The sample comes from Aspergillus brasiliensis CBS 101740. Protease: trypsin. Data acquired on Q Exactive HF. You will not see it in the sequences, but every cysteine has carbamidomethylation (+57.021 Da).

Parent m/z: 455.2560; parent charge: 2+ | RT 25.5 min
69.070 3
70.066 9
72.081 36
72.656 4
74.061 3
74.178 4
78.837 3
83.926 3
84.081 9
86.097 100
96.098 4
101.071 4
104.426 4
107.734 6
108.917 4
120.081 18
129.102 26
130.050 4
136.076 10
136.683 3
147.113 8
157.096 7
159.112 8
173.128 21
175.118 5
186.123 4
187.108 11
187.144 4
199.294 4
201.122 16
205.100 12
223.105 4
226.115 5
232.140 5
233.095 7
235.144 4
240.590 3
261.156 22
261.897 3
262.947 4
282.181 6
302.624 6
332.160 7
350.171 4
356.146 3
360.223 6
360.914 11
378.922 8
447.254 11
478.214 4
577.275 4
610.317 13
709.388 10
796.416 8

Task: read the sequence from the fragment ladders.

Converting the precursor at m/z 455.2560 (2+) to neutral mass gives 908.497 Da.

y series, C-terminal residue first, counted from water plus a proton (19.018):
y1 147.113: +128.095 = K
y2 261.156: +114.043 = N
y3 360.223: +99.067 = V
y4 447.254: +87.031 = S
y5 610.317: +163.063 = Y
y6 709.388: +99.071 = V
y7 796.416: +87.028 = S
Gap from the last y ion to MH+: 113.09 = L/I

The peptide comes out as ISVYSVNK, calculated mass 908.497 Da. Telling L from I takes more than these masses.

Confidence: firm, 99%
Explained peaks: {"immonium V": 72.08, "immonium K-NH3": 84.08, "immonium L/I": 86.10, "y1-H2O": 129.10, "immonium Y": 136.08, "y1": 147.11, "internal-SV-CO": 159.11, "a2": 173.13, "internal-SV": 187.11, "b2": 201.12, "y2": 261.16, "b3-H2O": 282.18, "internal-SVY-H2O": 332.16, "internal-SVY": 350.17, "y3": 360.22, "y4": 447.25, "y5": 610.32, "y6": 709.39, "y7": 796.42}